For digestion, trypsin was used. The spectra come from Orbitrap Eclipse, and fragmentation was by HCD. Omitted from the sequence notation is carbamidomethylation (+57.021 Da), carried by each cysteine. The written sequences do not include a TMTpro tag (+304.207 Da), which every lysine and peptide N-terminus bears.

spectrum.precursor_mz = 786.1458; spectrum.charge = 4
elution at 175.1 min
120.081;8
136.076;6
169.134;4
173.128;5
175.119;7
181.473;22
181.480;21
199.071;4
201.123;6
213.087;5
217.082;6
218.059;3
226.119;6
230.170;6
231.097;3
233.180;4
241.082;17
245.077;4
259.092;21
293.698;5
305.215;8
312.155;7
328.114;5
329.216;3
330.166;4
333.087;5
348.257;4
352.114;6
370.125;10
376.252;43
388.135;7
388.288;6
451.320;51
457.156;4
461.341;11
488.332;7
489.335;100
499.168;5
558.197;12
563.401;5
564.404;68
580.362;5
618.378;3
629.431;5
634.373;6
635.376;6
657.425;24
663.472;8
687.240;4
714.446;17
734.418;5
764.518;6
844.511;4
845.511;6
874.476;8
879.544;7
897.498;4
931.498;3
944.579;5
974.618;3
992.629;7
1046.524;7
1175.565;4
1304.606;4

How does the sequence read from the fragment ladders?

Precursor record: m/z 786.1458 | charge 4+ | neutral mass 3140.554 Da.

y ions read from the C-terminal end; the starting point is water plus a proton (19.018):
y1 451.320: +432.302 = K(+304.21)
y2 564.404: +113.084 = L/I
y3 663.472: +99.068 = V
y4 764.518: +101.046 = T
y5 879.544: +115.026 = D
y6 992.629: +113.085 = L/I
From the last y ion up to MH+: 2148.93 = residues not identified by this step

b fragments, read from the N-terminus, starting with one proton (1.007):
b1 376.252: +375.245 = A with the terminal +304.21
b2 489.335: +113.083 = L/I
b4 657.425: +168.090 = possibly A + P (order not shown)
b5 714.446: +57.021 = G
b6 874.476: +160.030 = C(+57.02)
b7 931.498: +57.022 = G
b8 1046.524: +115.026 = D
b9 1175.565: +129.041 = E
b10 1304.606: +129.041 = E

Between the cleavages of b 1304.606 and y 992.629, by the precursor mass: 845.33 = residues not identified by this step

Result: AL<gap 168.090>GCGDEE<gap 845.33>LDTVLK, incomplete where a mass is shown. Any L could be I.

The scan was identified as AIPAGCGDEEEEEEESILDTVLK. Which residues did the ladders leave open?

- PA: calculated 168.090, observed 168.090
- EEEEESI: calculated 845.329, observed 845.33
Total: 3140.557 Da calculated, 3140.554 Da from the precursor.

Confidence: very high, 99%
Fragment annotation: int SI-28 173.128; int ES-18 199.071; int SI 201.123; int ES 217.082; int GC 218.059; int PAG 226.119; int EE-28 231.097; int EE-18 241.082; int DE 245.077; int EE 259.092; cleaved tag 305.215; int ESI-18 312.155; int ESI 330.166; int CGD 333.087; a1 348.257; int EEE-18 370.125; b1 376.252; int EEE 388.135; y1 451.320; a2 461.341; b2 489.335; int PAGCGD 558.197; y2 564.404; a4 629.431; b4 657.425; y3 663.472; b5 714.446; y4 764.518; b6 874.476; y5 879.544; b7 931.498; y6-18 974.618; y6 992.629; b8 1046.524; b9 1175.565; b10 1304.606